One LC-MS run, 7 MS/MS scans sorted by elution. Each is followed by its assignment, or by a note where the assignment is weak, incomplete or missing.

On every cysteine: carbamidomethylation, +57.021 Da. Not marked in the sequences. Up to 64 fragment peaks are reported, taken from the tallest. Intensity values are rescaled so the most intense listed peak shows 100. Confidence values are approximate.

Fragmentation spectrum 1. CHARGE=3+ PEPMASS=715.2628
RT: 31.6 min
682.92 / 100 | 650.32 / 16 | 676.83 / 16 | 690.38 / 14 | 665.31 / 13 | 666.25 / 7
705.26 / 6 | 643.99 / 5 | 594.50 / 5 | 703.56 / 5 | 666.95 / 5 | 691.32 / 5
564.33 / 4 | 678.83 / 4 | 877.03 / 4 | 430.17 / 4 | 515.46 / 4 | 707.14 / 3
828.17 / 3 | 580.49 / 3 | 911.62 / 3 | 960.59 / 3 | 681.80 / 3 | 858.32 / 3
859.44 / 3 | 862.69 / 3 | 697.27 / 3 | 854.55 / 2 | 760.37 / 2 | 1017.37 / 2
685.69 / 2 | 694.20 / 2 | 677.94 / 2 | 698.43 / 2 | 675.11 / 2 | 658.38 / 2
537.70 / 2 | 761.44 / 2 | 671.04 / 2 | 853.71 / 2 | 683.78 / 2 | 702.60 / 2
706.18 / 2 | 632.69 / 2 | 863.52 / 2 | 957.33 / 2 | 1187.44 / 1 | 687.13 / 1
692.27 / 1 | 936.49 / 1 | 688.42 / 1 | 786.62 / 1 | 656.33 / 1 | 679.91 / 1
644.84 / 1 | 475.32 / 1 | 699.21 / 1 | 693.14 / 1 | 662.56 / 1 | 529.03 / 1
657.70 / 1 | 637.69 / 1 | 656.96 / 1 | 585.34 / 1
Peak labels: y9-98^2 at 515.46; y9^2 at 564.33; b11^2 at 643.99; b5 at 658.38; b6-98 at 675.11; prec-98^3 at 682.92; y6-98 at 760.37; y6 at 858.32; y14^2 at 877.03; y15-98^2 at 911.62; y15^2 at 960.59; b8 at 1017.37
Call: SHS[Phospho]HEDEDGIVS[Phospho]SEYHR
Posterior probability: 55%
Competing matches: S[Phospho]HSHEDEDGIVS[Phospho]SEYHR, probability 30%; SHS[Phospho]HEDEDGIVSS[Phospho]EYHR, probability 5%
Taxon: Mus musculus

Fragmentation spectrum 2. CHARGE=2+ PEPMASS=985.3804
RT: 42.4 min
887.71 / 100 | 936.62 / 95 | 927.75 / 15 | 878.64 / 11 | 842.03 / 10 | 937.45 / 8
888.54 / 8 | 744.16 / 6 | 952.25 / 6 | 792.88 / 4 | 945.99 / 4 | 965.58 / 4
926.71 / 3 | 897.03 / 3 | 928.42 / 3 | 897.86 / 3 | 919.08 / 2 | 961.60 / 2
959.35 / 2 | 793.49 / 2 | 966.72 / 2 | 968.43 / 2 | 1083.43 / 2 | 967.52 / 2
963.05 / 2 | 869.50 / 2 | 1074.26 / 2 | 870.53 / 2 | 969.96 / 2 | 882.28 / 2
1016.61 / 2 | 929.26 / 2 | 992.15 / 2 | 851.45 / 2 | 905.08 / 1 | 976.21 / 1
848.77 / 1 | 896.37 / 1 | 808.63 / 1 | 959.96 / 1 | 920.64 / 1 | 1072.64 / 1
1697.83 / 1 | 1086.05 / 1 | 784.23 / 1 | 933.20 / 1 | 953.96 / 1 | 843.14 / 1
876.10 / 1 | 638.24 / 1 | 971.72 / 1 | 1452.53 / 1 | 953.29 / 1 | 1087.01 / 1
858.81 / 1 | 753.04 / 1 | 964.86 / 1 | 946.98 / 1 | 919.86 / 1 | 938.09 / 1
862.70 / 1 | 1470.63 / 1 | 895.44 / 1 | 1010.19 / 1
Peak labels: y12-98^2 at 744.16; y13^2 or b14^2 at 842.03; b8 at 887.71; b8 iso1 at 888.54; y7-98 at 928.42; y7-98 iso1 at 929.26; prec-98^2 at 936.62
Call: TGEPDEEEGTFRS[Phospho]S[Phospho]IR
Posterior probability: 35%
Competing matches: TGEPDEEEGT[Phospho]FRSS[Phospho]IR, probability 25%; TGEPDEEEGT[Phospho]FRS[Phospho]SIR, probability 25%
Taxon: Mus musculus

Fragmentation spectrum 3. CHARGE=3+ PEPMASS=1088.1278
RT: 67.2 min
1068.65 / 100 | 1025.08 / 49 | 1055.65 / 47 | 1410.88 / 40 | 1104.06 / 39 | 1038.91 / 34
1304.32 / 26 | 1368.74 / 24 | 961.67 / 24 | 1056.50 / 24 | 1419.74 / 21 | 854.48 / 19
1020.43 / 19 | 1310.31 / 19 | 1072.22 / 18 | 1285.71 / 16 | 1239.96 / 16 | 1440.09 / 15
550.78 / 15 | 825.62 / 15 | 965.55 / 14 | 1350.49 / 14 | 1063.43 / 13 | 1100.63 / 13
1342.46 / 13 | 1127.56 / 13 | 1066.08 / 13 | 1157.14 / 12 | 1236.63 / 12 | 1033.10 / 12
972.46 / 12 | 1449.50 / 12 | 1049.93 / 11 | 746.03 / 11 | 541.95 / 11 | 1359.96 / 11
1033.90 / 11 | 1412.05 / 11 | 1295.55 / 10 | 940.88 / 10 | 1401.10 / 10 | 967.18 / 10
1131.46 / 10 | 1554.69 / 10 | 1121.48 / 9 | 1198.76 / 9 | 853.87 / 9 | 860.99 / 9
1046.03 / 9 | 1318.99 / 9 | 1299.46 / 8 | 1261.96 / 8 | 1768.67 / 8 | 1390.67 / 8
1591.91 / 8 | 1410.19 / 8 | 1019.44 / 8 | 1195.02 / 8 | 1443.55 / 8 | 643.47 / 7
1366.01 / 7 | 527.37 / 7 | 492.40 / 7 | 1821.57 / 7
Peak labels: b5 at 527.37; y9^2 at 550.78; y14^2 at 825.62; y15^2 at 853.87; y19-98^2 at 1019.44; y18^2 or b21-98^2 at 1033.10; b20^2 at 1038.91; prec-98^3 at 1055.65; y19^2 at 1068.65; y9 at 1100.63; y20^2 at 1104.06; b11 at 1127.56; y23^2 at 1239.96; y24^2 at 1304.32; y25^2 at 1368.74; y26-18^2 at 1410.19
Call: [Gln->pyro-Glu]-QSQVTEEEAAAAQTEGPST[Phospho]PSSFPAQEEHR
Posterior probability: 40%
Competing matches: [Gln->pyro-Glu]-QSQVTEEEAAAAQTEGPS[Phospho]TPSSFPAQEEHR, probability 20%; [Gln->pyro-Glu]-QSQVTEEEAAAAQTEGPSTPS[Phospho]SFPAQEEHR, probability 15%; [Gln->pyro-Glu]-QSQVTEEEAAAAQTEGPSTPSS[Phospho]FPAQEEHR, probability 5%
Taxon: Mus musculus

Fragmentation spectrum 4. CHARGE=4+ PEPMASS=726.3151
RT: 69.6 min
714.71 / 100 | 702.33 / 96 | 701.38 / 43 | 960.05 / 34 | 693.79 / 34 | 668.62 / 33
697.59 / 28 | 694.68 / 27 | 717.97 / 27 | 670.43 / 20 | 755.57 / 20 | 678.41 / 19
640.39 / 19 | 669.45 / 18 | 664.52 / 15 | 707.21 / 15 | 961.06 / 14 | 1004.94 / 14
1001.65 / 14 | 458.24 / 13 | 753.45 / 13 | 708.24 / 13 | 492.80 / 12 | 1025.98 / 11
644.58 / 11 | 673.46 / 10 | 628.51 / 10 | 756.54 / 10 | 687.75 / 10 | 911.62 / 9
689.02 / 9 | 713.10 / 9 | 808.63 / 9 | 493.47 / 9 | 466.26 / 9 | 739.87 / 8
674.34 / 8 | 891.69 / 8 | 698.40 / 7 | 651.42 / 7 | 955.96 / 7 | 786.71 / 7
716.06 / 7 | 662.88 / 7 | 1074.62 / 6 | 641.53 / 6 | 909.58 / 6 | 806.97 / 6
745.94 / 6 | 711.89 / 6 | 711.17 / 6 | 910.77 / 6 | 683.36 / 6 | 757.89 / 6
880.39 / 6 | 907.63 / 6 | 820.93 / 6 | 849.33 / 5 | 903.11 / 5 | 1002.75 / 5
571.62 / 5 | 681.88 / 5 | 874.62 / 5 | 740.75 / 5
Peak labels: y4 at 458.24; y5 at 571.62; y6 at 668.62; y6 iso1 at 669.45; y18^3 at 707.21; y7 at 755.57; y7 iso1 at 756.54; b16^2 at 960.05; b17-18^2 at 1001.65; b18^2 at 1074.62
Call: DDDSDVHS[Phospho]PRYSFSDDTKSPLSVPR
Posterior probability: 30%
Competing matches: DDDSDVHSPRYSFS[Phospho]DDTKSPLSVPR, probability 30%; DDDS[Phospho]DVHSPRYSFSDDTKSPLSVPR, probability 20%; DDDSDVHSPRYS[Phospho]FSDDTKSPLSVPR, probability 10%
Taxon: Mus musculus

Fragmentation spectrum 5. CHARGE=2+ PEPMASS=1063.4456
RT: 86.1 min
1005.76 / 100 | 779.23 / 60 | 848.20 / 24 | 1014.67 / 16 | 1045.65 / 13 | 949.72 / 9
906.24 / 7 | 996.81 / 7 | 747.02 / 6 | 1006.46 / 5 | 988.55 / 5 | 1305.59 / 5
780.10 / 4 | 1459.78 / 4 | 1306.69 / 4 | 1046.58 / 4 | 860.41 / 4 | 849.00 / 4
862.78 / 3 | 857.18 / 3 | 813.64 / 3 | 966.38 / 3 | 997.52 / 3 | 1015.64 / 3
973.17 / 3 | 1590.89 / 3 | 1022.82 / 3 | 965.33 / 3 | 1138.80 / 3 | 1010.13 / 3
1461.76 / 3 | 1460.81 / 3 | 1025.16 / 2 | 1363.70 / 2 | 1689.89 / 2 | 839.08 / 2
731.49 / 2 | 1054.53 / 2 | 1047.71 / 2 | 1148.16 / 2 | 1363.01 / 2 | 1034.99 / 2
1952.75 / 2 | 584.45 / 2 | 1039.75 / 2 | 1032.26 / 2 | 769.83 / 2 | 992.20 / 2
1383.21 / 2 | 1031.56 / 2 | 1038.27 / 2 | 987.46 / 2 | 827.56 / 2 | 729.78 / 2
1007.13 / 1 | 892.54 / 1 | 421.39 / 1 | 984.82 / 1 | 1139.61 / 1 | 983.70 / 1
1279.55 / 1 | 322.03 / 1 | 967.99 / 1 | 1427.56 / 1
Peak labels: y3 at 421.39; y4 at 584.45; y5 at 731.49; y13^2 at 779.23; y14-98^2 at 813.64; y15-98^2 at 857.18; y6 at 860.41; y14^2 at 862.78; y15^2 at 906.24; y16^2 at 949.72; y7 at 988.55; y17^2 at 1005.76; prec-98^2 at 1014.67; y8 at 1045.65; y8 iso1 at 1046.58; prec-18^2 at 1054.53; y10 at 1305.59; y10 iso1 at 1306.69; y12 at 1459.78; y12 iso1 at 1460.81
Call: DLSSS[Phospho]PPGPYGQEM[Oxidation]YVFR
Posterior probability: 85%
Competing matches: none
Modified residues: phosphorylation on S5 and oxidation on M14
Calculated mass: 2124.8864 Da
Taxon: Mus musculus

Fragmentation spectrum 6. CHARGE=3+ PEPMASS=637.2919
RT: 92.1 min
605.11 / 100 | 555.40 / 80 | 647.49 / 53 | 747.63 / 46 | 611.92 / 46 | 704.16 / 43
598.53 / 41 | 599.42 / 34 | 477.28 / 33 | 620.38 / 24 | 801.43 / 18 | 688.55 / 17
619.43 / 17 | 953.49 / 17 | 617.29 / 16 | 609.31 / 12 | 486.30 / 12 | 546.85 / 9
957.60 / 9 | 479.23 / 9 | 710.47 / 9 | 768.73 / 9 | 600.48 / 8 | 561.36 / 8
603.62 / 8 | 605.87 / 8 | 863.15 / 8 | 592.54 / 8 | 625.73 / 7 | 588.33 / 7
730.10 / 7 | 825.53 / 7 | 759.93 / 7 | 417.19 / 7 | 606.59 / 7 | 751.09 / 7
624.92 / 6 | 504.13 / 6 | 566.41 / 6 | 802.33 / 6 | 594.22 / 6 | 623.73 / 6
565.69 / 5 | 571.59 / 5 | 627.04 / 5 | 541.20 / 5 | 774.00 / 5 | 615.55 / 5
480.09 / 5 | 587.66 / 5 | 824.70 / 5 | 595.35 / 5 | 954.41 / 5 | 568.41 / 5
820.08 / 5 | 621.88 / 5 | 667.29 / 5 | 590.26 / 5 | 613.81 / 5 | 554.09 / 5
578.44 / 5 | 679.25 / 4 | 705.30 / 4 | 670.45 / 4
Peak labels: b4 at 417.19; y7^2 at 477.28; b9^2 at 479.23; b5-18 at 486.30; y8^2 at 555.40; y4 at 561.36; y10-98^2 at 598.53; prec-98^3 at 605.11; y9^2 at 611.92; b6 at 617.29; y10^2 at 647.49; b7-18 at 670.45; b7 at 688.55; y11^2 at 704.16; y12^2 at 747.63; b8 at 801.43; b8 iso1 at 802.33; y7 at 953.49; y7 iso1 at 954.41; b9 at 957.60
Call: [Gln->pyro-Glu]-QSFASLALRPQS[Phospho]PCER
Posterior probability: 90%
Competing matches: none
Modified residues: cyclisation to pyroglutamate on the N-terminus and phosphorylation on S12
Calculated mass: 1908.8553 Da
Taxon: Mus musculus

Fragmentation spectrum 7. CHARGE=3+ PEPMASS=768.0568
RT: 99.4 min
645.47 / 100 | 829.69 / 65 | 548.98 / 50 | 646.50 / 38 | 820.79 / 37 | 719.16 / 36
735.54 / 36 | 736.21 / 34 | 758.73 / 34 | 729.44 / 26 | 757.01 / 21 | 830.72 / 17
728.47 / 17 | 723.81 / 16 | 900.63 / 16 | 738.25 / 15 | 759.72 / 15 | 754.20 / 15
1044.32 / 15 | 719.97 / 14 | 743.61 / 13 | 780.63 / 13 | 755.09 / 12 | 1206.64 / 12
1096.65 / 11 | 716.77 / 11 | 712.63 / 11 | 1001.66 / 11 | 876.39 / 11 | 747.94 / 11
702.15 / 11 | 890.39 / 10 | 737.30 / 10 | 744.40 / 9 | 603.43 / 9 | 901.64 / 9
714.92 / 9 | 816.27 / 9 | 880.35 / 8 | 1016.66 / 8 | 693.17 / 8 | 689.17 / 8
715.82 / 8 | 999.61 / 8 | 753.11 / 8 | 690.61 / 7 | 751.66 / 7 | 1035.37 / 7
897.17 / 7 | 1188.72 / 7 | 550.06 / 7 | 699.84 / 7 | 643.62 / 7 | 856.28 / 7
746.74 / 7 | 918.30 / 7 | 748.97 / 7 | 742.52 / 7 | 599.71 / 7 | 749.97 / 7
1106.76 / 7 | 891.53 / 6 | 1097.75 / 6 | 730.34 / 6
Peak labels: y10^2 at 548.98; y11^2 at 599.71; b12-98^2 at 603.43; y5 at 645.47; y5 iso1 at 646.50; b13-18^2 at 693.17; b13^2 at 702.15; b14-18^2 at 728.47; prec-98^3 at 735.54; y6 at 758.73; y6 iso1 at 759.72; b16-98^2 at 780.63; b16-18^2 at 820.79; y7 or b16^2 at 829.69; y8 at 900.63; y8 iso1 at 901.64; y9 at 999.61; y19^2 at 1044.32; y10 at 1096.65; y10 iso1 at 1097.75; b11-18 at 1188.72; b11 at 1206.64
Call: SKPSPQLS[Phospho]AETPVAALPEFPR
Posterior probability: 45%
Competing matches: SKPS[Phospho]PQLSAETPVAALPEFPR, probability 45%; S[Phospho]KPSPQLSAETPVAALPEFPR, probability 10%
Taxon: Mus musculus

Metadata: Sample species: Mus musculus. Recorded for this sample: material: heart; extract: phosphopeptide enrichment (Fe-IMAC); method: LTQ Orbitrap Velos, CID ion trap MS/MS. Proteins were subjected to digestion with trypsin. Tandem mass spectra were obtained by CID. Fragment tolerance: 0.5 m/z.